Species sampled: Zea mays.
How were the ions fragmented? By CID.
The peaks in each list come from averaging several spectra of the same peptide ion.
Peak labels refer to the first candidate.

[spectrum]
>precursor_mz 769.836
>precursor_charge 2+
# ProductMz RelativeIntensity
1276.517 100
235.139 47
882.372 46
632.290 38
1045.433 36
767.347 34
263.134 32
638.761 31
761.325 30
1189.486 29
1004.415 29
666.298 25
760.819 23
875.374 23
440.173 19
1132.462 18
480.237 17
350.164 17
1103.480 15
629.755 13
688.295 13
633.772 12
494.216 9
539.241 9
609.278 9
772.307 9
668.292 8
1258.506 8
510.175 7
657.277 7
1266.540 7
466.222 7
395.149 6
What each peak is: 480.237 y4; 609.278 y5 +E; 666.298 y6 +G; 767.347 y7 +T; 882.372 y8 +D; 1045.433 y9 +Y; 1132.462 y10 +S; 1189.486 y11 +G; 1276.517 y12 +S; 638.761 y12++; 688.295 y13++ +V; 263.134 b2 +YV; 350.164 b3 +S; 494.216 b5 +GS; 657.277 b6 +Y; 772.307 b7 +D; 1258.506 y12-H2O; 629.755 y12-H2O++; 235.139 a2; 466.222 a5; 760.819 precursor-H2O++; 395.149 int SGSY; 761.325 precursor-H2O++ 13C
Sequence: YVSGSYDTGEGFEK
P(correct): 0.99
Chemical formula: C68H95N15O26 | Theoretical neutral mass: 1537.6573 Da | Residues the ladder does not order: G11-K14